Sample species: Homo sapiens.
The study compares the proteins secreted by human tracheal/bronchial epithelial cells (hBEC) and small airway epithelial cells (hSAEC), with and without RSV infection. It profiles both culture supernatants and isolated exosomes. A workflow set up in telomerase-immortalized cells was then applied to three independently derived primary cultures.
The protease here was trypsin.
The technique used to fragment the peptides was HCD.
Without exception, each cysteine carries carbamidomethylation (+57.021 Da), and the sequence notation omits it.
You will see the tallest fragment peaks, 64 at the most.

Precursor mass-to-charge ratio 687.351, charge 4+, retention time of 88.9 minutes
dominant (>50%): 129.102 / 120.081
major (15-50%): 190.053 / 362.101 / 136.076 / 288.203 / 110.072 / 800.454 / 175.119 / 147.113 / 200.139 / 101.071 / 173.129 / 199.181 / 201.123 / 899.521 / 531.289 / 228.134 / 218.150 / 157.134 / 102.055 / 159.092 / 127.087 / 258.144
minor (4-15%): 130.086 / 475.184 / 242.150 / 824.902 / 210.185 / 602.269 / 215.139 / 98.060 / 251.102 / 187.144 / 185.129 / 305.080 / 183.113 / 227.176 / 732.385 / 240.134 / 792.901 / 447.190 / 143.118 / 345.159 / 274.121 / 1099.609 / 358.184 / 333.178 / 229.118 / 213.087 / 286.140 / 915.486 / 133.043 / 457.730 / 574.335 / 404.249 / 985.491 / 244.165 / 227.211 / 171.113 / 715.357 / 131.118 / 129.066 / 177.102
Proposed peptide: KQCANLQAAIADAEQRGEM[Oxidation]ALKDAK
P(correct): 0.90
Other contenders: n/a
Calculated mass: 2745.3538 Da; Explained intensity: 36%; Bond coverage: 8 of 24
Peak identities: 101.071 imm Q, 102.055 imm E, 120.081 b2-H2O++, 129.102 y1-H2O, 130.086 y1-NH3, 133.043 imm C(cam), 147.113 y1, 200.139 y2-H2O, 201.123 y2-NH3, 218.150 y2, 240.134 b2-NH3, 333.178 y3, 358.184 b6++, 457.730 b8++, 602.269 b5, 715.357 b6, 792.901 y15-CH4SO++, 824.902 y15++, 985.491 b9